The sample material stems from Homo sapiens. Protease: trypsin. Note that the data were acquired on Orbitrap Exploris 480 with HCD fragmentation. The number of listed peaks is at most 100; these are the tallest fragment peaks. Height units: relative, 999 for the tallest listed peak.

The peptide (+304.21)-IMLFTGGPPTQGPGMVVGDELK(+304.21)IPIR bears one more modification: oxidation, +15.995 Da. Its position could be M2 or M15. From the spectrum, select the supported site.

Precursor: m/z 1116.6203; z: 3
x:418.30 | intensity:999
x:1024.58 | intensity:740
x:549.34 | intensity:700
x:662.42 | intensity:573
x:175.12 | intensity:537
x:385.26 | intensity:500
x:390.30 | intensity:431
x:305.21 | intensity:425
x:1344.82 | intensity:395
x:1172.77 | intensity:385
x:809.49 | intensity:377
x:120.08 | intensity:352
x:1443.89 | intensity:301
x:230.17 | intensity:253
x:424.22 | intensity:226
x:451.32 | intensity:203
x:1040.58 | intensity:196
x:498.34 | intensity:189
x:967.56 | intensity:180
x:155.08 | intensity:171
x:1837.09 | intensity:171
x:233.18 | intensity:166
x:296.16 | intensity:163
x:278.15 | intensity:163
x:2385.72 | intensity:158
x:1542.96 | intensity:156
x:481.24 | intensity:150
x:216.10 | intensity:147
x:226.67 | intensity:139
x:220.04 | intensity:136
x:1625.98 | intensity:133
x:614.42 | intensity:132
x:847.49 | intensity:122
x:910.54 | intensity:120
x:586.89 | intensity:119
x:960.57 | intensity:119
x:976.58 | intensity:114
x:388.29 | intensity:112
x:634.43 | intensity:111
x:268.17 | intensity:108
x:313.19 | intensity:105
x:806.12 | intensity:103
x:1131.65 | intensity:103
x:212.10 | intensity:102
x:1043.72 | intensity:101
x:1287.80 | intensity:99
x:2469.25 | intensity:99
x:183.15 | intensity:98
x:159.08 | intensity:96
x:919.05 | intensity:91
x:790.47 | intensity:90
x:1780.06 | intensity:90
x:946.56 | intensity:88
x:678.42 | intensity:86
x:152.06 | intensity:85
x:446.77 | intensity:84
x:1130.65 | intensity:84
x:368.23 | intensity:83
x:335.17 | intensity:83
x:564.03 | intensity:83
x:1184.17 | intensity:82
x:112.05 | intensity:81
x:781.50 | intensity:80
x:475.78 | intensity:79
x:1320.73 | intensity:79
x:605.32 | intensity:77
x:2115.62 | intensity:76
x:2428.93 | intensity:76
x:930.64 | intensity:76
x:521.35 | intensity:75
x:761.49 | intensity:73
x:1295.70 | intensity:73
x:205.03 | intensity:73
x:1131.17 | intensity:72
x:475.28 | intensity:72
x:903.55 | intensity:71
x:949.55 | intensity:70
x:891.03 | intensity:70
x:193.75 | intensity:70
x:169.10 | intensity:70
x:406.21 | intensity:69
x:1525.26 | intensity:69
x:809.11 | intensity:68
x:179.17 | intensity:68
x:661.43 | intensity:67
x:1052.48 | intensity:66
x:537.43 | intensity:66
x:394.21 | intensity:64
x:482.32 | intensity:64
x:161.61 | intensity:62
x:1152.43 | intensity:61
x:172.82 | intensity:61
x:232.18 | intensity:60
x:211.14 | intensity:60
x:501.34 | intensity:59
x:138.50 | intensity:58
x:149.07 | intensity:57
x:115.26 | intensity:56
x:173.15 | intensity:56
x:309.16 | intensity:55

Ion(s) b2 at 549.34, b3 at 662.42 and b7 at 1024.58: match for M15, no match for M2. M15 is the site: (+304.21)-IMLFTGGPPTQGPGM(+15.99)VVGDELK(+304.21)IPIR.

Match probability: 0.99
Identified fragments: 120.08 is F immonium | 155.08 is int GP | 159.08 is int TG | 175.12 is y1 | 183.15 is int IP-CO | 211.14 is int IP | 212.10 is int GGP | 216.10 is int TGG | 278.15 is int PPT-H2O | 296.16 is int PPT | 305.21 is cleaved tag | 309.16 is int GGPP | 368.23 is y3-NH3 | 385.26 is y3 | 390.30 is a1 | 418.30 is b1 | 424.22 is int PPTQ | 481.24 is int PPTQG | 498.34 is y4 | 521.35 is a2 | 549.34 is b2 | 586.89 is y7++ | 634.43 is a3 | 662.42 is b3 | 781.50 is a4 | 790.47 is int DELK(+304.21) | 809.49 is b4 | 910.54 is b5 | 930.64 is y5 | 949.55 is b6-H2O | 967.56 is b6 | 1024.58 is b7 | 1043.72 is y6 | 1172.77 is y7 | 1287.80 is y8 | 1344.82 is y9 | 1443.89 is y10 | 1542.96 is y11 | 1780.06 is y14-CH4SO | 1837.09 is y15-CH4SO